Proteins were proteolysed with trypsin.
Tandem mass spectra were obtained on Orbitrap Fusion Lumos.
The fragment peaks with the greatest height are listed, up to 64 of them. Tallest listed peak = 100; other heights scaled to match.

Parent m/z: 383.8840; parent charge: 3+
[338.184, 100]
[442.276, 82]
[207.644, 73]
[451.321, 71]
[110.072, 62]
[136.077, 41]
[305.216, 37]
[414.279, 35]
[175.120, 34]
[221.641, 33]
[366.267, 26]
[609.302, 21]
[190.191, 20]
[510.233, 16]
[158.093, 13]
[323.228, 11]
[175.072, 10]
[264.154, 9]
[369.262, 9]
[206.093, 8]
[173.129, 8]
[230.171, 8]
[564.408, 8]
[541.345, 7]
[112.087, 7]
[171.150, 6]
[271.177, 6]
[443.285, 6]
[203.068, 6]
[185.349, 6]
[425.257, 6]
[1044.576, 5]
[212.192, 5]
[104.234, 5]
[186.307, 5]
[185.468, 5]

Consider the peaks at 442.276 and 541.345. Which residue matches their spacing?
The spacing of 99.069 matches valine (V), whose residue mass is 99.068.

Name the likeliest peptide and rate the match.
[TMTpro]-HVVGDYR [highly likely, 95%]

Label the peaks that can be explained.
- 110.072: imm. H
- 112.087: imm. R-NH3
- 136.077: imm. Y
- 158.093: y1-NH3
- 175.120: y1
- 221.641: b1^2
- 271.177: b2^2
- 305.216: tag ion
- 338.184: y2
- 414.279: a1
- 442.276: b1
- 510.233: y4
- 541.345: b2
- 609.302: y5